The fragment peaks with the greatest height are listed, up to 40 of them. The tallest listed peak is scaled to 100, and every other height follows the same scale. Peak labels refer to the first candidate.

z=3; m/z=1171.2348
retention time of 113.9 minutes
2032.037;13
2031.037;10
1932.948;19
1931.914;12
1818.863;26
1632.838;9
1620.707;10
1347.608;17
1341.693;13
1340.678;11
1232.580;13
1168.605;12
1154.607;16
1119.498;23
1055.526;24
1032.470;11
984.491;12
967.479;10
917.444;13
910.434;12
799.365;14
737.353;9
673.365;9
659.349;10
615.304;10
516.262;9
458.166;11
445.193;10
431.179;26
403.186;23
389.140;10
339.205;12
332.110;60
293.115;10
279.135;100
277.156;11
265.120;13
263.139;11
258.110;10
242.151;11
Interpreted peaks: 799.37 -> y6; 984.49 -> y7 +K(cam); 1055.53 -> y8 +A; 1168.61 -> y9 +I; 1340.68 -> y11 +TA; 1818.86 -> y15; 1931.91 -> y16 +I; 2031.04 -> y17 +V; 332.11 -> b3 +TDD; 431.18 -> b4 +V; 615.30 -> b6 +LA; 967.48 -> b9-H2O; 403.19 -> a4; 1341.69 -> y11 isotope; 2032.04 -> y17 isotope
Best match: TDDVLAEQLYM(ox)SVVIGEYETAIAK(cam)C(cam)SEYLK
Confidence: 0.40
Precursor neutral mass: 3510.683 Da

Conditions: The material is from Bombyx mori. Experimental condition: material: whole animal; time: egg, freshly laid (white); stage: egg. Digestion was done with trypsin. Acquisition: HCD on Orbitrap Exploris 480.